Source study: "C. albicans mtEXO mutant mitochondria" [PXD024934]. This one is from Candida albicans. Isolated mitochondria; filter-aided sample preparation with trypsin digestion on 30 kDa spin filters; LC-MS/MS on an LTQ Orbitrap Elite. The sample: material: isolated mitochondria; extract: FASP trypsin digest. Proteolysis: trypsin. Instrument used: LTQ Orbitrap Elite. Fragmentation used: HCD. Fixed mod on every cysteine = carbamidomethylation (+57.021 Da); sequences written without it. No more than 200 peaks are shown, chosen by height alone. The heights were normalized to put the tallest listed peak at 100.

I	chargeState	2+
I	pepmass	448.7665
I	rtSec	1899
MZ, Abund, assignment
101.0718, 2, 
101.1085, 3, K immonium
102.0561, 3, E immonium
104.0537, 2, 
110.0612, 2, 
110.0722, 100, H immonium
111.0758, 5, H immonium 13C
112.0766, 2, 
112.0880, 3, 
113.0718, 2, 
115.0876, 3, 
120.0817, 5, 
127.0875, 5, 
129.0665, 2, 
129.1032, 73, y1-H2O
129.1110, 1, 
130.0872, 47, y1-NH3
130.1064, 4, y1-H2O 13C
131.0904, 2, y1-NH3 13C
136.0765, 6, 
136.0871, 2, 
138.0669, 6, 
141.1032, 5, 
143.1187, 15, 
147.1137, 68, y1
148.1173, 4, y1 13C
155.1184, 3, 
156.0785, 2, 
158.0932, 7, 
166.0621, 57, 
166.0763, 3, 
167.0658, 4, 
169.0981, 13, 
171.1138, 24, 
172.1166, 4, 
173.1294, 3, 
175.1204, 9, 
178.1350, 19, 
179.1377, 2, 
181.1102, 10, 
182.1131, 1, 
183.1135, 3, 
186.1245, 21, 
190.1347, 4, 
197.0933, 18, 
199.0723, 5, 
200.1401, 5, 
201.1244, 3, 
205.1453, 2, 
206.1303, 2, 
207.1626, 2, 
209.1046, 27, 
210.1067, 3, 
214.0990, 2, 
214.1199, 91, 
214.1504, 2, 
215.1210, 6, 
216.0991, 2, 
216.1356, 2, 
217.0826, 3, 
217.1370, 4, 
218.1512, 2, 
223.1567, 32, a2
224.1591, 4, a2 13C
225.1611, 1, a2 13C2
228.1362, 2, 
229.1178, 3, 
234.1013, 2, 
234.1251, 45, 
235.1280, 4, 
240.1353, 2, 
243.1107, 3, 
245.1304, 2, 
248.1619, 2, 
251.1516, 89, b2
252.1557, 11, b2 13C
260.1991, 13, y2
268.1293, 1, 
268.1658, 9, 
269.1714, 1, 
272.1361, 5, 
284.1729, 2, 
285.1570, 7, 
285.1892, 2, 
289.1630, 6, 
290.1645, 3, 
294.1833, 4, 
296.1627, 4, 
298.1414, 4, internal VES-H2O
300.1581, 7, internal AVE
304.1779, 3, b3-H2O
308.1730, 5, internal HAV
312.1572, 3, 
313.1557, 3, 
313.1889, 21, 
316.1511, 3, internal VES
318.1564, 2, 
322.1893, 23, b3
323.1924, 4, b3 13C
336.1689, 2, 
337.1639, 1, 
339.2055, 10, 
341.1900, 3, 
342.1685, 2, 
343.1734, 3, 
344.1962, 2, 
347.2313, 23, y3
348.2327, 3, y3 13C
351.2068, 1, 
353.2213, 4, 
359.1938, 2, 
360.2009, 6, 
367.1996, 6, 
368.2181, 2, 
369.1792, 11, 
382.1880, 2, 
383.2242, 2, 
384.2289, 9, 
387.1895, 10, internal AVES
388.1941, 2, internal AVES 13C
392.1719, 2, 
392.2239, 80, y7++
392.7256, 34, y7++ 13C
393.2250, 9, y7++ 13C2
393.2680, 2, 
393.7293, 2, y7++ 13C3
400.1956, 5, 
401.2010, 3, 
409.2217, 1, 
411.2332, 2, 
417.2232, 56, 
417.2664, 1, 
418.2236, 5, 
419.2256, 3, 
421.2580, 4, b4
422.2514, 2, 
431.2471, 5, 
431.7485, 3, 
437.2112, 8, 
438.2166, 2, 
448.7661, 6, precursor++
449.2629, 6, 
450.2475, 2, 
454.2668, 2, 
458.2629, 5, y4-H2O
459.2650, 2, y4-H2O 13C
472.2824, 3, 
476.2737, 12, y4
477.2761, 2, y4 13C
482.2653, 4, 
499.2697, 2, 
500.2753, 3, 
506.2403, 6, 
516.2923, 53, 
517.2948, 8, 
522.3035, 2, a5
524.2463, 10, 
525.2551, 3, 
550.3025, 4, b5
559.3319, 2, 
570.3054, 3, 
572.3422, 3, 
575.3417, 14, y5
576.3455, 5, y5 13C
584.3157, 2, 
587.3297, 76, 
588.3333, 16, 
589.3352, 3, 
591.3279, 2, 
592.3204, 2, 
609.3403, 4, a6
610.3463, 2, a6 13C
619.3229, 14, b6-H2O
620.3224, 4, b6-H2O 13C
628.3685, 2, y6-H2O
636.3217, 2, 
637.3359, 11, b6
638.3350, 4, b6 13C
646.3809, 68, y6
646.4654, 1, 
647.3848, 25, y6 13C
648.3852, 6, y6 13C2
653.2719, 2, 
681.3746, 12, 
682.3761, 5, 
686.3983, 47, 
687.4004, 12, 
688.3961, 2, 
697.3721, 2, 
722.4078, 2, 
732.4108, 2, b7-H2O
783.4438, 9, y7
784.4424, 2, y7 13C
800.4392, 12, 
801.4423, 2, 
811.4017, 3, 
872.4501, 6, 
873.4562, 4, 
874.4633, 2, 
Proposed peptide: LHAVESLK
Match probability: 99%
Runners-up: nothing close
Calculated monoisotopic mass: 895.5127 Da
Protein: NADH:ubiquinone reductase (non-electrogenic) (NDE1, Q5AEC9)
Observed mass: 895.518 Da